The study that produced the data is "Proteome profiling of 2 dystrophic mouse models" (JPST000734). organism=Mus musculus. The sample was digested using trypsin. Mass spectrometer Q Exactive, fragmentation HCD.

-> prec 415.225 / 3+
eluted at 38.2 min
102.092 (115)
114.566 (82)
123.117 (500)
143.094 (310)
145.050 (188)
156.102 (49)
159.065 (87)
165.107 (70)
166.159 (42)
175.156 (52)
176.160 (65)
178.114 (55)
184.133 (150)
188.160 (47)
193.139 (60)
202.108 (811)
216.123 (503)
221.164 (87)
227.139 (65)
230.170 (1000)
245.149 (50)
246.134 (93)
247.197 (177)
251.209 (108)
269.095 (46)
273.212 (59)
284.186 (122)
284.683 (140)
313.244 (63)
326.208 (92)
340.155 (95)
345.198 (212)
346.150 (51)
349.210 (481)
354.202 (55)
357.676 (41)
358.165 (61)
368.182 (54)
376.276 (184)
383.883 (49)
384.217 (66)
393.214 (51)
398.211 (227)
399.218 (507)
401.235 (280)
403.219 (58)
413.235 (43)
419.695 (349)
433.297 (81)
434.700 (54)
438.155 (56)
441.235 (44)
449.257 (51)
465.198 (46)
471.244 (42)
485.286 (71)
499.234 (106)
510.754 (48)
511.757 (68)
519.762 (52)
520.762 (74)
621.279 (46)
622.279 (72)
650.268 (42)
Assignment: no reliable match
Neutral mass: 1242.653 Da